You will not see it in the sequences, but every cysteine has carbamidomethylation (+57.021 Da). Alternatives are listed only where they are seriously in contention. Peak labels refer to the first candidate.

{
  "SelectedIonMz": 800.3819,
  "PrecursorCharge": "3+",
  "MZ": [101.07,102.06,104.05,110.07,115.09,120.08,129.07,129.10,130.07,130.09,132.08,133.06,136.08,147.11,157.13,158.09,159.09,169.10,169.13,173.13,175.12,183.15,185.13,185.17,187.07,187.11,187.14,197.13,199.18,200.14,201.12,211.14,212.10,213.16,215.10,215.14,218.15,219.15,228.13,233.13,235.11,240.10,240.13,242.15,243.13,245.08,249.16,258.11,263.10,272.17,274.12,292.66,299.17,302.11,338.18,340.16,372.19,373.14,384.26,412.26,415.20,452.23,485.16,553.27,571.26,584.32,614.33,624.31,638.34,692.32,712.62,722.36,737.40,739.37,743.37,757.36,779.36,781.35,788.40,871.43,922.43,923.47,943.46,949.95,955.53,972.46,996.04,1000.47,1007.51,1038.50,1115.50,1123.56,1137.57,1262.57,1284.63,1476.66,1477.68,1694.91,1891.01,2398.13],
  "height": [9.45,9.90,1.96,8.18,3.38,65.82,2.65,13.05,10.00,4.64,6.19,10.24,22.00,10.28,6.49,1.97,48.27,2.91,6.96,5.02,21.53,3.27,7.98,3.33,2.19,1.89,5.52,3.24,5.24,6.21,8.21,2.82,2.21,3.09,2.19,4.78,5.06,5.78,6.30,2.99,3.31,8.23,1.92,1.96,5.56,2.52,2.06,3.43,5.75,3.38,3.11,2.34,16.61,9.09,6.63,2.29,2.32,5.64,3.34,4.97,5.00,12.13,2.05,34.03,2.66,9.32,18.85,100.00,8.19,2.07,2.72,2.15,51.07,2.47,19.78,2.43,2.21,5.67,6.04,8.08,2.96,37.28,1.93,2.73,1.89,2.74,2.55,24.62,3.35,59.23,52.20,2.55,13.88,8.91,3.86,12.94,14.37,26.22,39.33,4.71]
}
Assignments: 175.12 y1, 338.18 y2, 452.23 y3, 553.27 y4, 624.31 y5, 737.40 y6, 923.47 y7, 1038.50 y8, 1137.57 y9, 1284.63 y10, 949.95 y15 2+, 614.33 b5, 743.37 b6, 871.43 b7, 1000.47 b8, 1115.50 b9, 1262.57 b10, 1476.66 b12, 158.09 y1-NH3, 157.13 internal-LA-CO, 185.13 internal-LA, 187.11 internal-VD-CO, 215.10 internal-VD, 215.14 internal-EI-CO, 235.11 internal-DF-CO, 240.10 internal-EQ-H2O, 243.13 internal-EI, 245.08 internal-ED, 258.11 internal-EQ, 263.10 internal-DF, 274.12 internal-DW-CO, 302.11 internal-DW, 373.14 internal-QED, 415.20 internal-DWL, 101.07 Imm-Q, 102.06 Imm-E, 120.08 Imm-F, 136.08 Imm-Y, 159.09 Imm-W
First choice: TRNEIEQEDFVDWLATNYR
Confidence in the match: 99%
Elemental formula: C105H155N29O36 | Monoisotopic mass: 2398.1190 Da | Precursor error: +2.0 ppm | Share of listed intensity explained: 68% | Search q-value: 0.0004 | Protein's organism: Trypanosoma brucei

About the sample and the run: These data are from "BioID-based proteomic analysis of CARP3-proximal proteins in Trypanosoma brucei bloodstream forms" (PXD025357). organism=Trypanosoma brucei. Conditions of this sample: material: cells; time: bloodstream form. Cleaved with trypsin. Tandem mass spectra were obtained on Q Exactive. Peaks come from MaxQuant's processed lists, in which most multiply charged fragments are given as 1+.